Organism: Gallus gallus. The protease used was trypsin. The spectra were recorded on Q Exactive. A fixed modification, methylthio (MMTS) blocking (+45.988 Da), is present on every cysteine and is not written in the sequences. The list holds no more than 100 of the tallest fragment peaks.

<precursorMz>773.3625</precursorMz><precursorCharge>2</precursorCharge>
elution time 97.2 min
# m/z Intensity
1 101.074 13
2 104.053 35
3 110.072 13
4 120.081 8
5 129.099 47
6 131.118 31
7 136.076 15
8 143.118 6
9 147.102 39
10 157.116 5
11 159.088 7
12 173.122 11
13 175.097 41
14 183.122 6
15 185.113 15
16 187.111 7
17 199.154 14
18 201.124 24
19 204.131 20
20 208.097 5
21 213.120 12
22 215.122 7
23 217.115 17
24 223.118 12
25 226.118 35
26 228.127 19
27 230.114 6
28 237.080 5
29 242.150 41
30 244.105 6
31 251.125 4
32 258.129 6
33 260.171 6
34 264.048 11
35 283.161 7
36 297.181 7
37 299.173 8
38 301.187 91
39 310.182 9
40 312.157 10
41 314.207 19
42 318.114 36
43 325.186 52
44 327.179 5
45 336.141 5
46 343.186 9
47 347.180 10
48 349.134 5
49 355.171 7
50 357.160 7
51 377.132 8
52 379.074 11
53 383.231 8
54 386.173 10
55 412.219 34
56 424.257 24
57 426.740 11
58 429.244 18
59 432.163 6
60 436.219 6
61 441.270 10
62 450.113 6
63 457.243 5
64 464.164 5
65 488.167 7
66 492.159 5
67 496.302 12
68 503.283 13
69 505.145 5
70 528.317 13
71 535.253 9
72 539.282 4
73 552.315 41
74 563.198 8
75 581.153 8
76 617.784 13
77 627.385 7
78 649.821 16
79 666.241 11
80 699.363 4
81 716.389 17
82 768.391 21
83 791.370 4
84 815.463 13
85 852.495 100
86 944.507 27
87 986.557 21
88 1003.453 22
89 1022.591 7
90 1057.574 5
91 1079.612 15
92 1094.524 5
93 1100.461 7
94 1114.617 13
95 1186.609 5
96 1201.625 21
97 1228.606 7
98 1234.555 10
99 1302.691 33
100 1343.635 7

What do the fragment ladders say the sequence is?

The neutral mass calculated from the precursor m/z 773.3625 and charge 2+ is 1544.710 Da.

The y ions, taken from the C-terminus, build up from water plus a proton (19.018):
y2 204.131: +185.113 = possibly G + K (order not shown)
y3 301.187: +97.056 = P
y4 429.244: +128.057 = Q
y5 528.317: +99.073 = V
y6 627.385: +99.068 = V
y8 852.495: +225.110 = possibly P + Q (order not shown)
y10 1022.591: +170.096 = possibly A + V, or G + L/I (order not shown)
y11 1079.612: +57.021 = G
y12 1228.606: +148.994 = C(+45.99)
y13 1343.635: +115.029 = D
From the last y ion up to MH+: 202.08 = possibly A + M, or T + T (order not shown)

Take a proton (1.007) as the start and read the b series from the N-terminus:
b(n) 318.114: +317.107 = possibly M + W (order not shown)
b(n) 581.153: +263.039 = possibly C(+45.99) + N (order not shown)

Joining the ladders at b 581.153 and y 1022.591: 57.02 = G
Joining the ladders at b 581.153 and y 852.495: 113.08 = L/I

Combined: {202.08}DCGGL{225.110}VVQP{185.113}. These steps give only the mass of each gap. Each L may be isoleucine.

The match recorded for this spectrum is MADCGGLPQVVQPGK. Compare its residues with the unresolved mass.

- MA: calculated 202.078, observed 202.08
- PQ: calculated 225.111, observed 225.110
- GK: calculated 185.116, observed 185.113
Calculated mass 1544.715 Da; observed 1544.710 Da.

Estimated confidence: confident, 99%
What each peak is:
104.053,imm. M
187.111,y2-NH3
204.131,y2
264.048,internal CGG
301.187,y3
318.114,b3
325.186,internal PQV
377.132,internal CGGL
379.074,internal DCGG
412.219,y4-NH3
424.257,internal PQVV
429.244,y4
503.283,y10-NH3++
528.317,y5
552.315,internal PQVVQ
581.153,b6
627.385,y6
852.495,y8
1022.591,y10
1079.612,y11
1100.461,b11-NH3
1228.606,y12
1343.635,y13